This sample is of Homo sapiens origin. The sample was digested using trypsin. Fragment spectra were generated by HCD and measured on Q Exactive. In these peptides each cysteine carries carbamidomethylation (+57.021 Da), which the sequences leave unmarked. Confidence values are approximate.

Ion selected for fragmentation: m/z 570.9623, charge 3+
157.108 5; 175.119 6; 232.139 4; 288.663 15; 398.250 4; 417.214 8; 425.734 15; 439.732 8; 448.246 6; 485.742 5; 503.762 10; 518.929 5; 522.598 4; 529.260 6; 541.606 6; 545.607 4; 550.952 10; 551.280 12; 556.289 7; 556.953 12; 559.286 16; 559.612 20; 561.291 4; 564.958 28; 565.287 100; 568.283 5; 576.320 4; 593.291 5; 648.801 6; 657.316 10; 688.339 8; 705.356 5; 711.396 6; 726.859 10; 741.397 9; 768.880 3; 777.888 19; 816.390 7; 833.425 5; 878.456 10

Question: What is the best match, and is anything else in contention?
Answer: AGLRQQSHQESTRGR - 99%

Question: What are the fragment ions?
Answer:
* 157.108 = y1-H2O
* 175.119 = y1
* 232.139 = y2
* 288.663 = y5^2
* 398.250 = b4
* 417.214 = y7^2
* 439.732 = b8^2
* 485.742 = y8^2
* 503.762 = b9^2
* 529.260 = y9^2
* 564.958 = precursor-H2O^3
* 565.287 = precursor-NH3^3
* 568.283 = b10^2
* 576.320 = y5
* 593.291 = y10^2
* 648.801 = y11-NH3^2
* 657.316 = y11^2
* 688.339 = y6-NH3
* 705.356 = y6
* 726.859 = y12-NH3^2
* 741.397 = b7
* 768.880 = b14^2
* 816.390 = y7-NH3
* 833.425 = y7
* 878.456 = b8

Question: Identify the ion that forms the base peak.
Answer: Assignment for m/z 565.287: precursor-NH3^3, i.e. the whole peptide after loss of ammonia.